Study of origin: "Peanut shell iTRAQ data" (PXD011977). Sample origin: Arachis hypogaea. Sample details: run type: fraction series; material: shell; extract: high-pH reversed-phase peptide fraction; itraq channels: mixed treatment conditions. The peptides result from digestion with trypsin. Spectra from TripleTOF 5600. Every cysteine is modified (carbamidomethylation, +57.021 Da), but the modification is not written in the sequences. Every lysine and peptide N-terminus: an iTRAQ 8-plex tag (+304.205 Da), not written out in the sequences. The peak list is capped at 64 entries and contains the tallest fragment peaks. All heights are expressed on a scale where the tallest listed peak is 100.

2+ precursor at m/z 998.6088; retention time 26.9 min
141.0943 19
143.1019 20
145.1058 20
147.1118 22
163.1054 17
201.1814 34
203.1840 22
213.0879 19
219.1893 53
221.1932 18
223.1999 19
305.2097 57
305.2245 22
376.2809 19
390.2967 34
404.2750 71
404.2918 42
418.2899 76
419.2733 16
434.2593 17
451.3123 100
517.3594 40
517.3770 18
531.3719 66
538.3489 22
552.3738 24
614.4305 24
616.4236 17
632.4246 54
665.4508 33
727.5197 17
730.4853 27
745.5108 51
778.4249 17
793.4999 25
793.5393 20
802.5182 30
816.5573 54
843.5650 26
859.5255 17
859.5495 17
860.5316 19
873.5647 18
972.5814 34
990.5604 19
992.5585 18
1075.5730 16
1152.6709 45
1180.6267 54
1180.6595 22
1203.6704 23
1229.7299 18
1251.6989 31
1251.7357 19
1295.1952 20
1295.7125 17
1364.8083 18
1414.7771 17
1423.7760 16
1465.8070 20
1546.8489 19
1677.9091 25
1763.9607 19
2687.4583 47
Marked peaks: y1 (451.3123); y3 (665.4508); y5 (793.4999); y9 (1180.6595); y10 (1251.6989); y12 (1465.8070); b1 (418.2899); b2 (531.3719); b3 (632.4246); b4 (745.5108); b5 (816.5573); b6 (873.5647); b9 (1203.6704); b12-18 (1414.7771); a1 (390.2967); tag ion (305.2097)
Candidates:
1. IITLAGTNDGATLK (firm, 99%)
Monoisotopic mass: 1995.1826 Da | Neutral mass: 1995.203 Da | Residues the ladder does not order: T7-D9, G10-A11, T12-L13